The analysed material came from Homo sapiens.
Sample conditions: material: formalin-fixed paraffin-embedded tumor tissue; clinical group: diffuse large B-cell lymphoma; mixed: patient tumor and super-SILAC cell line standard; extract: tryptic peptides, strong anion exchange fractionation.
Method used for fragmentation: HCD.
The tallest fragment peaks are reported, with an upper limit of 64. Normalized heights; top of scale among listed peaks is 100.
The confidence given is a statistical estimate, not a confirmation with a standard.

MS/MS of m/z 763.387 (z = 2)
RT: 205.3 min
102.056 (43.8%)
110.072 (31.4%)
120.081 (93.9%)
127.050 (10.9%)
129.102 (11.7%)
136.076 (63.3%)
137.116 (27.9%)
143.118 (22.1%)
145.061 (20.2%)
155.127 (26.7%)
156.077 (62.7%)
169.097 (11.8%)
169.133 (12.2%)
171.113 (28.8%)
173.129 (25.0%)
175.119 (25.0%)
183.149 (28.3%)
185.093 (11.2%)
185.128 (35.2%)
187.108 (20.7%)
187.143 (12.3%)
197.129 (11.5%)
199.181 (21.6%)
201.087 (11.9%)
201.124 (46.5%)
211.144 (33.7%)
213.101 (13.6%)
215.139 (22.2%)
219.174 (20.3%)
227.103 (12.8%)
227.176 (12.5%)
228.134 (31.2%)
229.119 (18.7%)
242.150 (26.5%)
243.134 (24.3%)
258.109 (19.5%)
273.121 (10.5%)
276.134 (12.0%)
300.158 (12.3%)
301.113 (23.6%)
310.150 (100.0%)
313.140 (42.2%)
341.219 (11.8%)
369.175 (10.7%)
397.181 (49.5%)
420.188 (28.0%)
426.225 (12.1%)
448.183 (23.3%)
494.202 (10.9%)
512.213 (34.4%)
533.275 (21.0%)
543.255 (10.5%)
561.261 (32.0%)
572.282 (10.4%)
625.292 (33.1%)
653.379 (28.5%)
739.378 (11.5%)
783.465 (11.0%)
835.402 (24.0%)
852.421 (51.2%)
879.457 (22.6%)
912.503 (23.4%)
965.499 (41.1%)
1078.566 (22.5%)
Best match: DGAGFLINLIDSPGH
ID confidence: high
Alternative assignments: none
Share of listed intensity explained: 44%
Taxon: Homo sapiens
Neutral mass: 1524.759 Da
Order not fixed by the main ion series: D1-G4, N8-L9
Identified fragments:
ion	m/z
imm(H)	110.072
imm(F)	120.081
a2	145.061
y1	156.077
y2	213.101
a4	273.121
internal AGF	276.134
b4	301.113
y3	310.150
internal LIN	341.219
y4	397.181
a5	420.188
b5	448.183
y5-18	494.202
y5	512.213
a6	533.275
b6-18	543.255
b6	561.261
y6	625.292
y8-17	835.402
y8	852.421
y9	965.499